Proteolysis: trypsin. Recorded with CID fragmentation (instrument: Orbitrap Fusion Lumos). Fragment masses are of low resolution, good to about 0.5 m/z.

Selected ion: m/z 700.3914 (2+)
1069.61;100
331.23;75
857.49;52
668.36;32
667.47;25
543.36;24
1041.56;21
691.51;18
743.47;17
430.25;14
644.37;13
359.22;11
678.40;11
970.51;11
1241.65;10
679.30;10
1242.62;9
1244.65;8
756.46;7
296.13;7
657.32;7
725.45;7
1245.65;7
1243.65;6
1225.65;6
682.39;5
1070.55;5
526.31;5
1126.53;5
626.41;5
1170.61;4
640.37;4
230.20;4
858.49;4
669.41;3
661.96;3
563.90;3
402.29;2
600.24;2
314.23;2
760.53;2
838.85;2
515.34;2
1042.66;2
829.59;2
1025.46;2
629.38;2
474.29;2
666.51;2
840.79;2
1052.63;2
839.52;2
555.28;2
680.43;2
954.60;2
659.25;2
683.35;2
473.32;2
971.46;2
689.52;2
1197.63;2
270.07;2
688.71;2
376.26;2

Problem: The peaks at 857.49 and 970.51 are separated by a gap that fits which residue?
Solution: The residue mass of leucine or isoleucine (L/I) is 113.08, which matches the gap of 113.02.

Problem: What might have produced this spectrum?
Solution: [TMT6plex]-EALTVNPDGVR
Conf.: high

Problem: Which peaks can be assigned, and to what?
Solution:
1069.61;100 b8
331.23;75 y3 or a1
857.49;52 y8
668.36;32 ?
667.47;25 ?
543.36;24 b3 or y5
1041.56;21 y10
691.51;18 precursor-H2O^2+
743.47;17 b5
430.25;14 b2
644.37;13 b4
359.22;11 b1
678.40;11 ?
970.51;11 y9
1241.65;10 ?
679.30;10 ?
1242.62;9 ?
1244.65;8 ?
756.46;7 y7
296.13;7 ?
657.32;7 y6
725.45;7 b5-H2O
1245.65;7 ?
1243.65;6 ?
1225.65;6 b10
682.39;5 ?
1070.55;5 b8 isotope
526.31;5 ?
1126.53;5 b9
626.41;5 b4-H2O
1170.61;4 ?
640.37;4 y6-NH3
230.20;4 ?
858.49;4 y8 isotope
669.41;3 ?
661.96;3 ?
563.90;3 ?
402.29;2 a2
600.24;2 ?
314.23;2 y3-NH3
760.53;2 ?
838.85;2 ?
515.34;2 a3
1042.66;2 y10 isotope
829.59;2 a6
1025.46;2 ?
629.38;2 ?
474.29;2 ?
666.51;2 ?
840.79;2 ?
1052.63;2 ?
839.52;2 ?
555.28;2 ?
680.43;2 ?
954.60;2 b7
659.25;2 ?
683.35;2 ?
473.32;2 ?
971.46;2 y9 isotope
689.52;2 ?
1197.63;2 ?
270.07;2 ?
688.71;2 ?
376.26;2 ?

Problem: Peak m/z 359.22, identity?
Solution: At m/z 359.22: b1, corresponding to the first residue (E), charge 1+.

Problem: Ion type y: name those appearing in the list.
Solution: y6, y7, y8, y9 and y10.

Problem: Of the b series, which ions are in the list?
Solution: b1, b2, b4, b5, b7, b8, b9 and b10.